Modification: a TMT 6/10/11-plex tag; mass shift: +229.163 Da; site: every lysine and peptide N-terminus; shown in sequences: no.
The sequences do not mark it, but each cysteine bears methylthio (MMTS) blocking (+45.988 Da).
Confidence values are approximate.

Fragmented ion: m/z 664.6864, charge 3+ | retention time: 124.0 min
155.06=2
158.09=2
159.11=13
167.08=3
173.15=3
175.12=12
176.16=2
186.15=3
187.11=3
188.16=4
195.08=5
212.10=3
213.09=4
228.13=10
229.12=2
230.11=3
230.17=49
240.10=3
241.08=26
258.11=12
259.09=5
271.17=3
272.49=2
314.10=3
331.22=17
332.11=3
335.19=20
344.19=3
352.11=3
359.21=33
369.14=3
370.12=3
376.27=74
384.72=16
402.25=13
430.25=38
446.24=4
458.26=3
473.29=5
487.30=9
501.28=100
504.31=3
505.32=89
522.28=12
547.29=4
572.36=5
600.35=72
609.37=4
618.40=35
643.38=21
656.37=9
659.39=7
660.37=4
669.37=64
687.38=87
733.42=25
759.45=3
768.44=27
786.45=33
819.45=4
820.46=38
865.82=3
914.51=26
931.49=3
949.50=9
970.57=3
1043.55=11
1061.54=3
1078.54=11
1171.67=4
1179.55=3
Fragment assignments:
mz,ion
376.27,y1
505.32,y2
618.40,y3
733.42,y4
820.46,y5
949.50,y6
1078.54,y7
359.21,b1
430.25,b2
501.28,b3
600.35,b4
687.38,b5
786.45,b6
914.51,b7
1043.55,b8
487.30,y2-18
931.49,y6-18
669.37,b5-18
768.44,b6-18
331.22,a1
402.25,a2
473.29,a3
572.36,a4
659.39,a5
159.11,int. VS-28
187.11,int. VS
228.13,int. VQ
229.12,int. DL
230.11,int. QE-28
240.10,int. QE-18
241.08,int. EE-18
258.11,int. QE
259.09,int. EE
314.10,int. ESD-18
332.11,int. ESD
230.17,cleaved tag
Proposed sequence: EAAVSVQEESDLEK
Confidence: high, 99%
Calculated mass: 1991.0465 Da | Intensity explained: 84% | Bond coverage: 13 of 13 | Stretches of unproven order: none

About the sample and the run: Species listed for the study: Mus musculus and Rattus norvegicus. The digesting enzyme was trypsin. What were the spectra measured on? Q Exactive HF.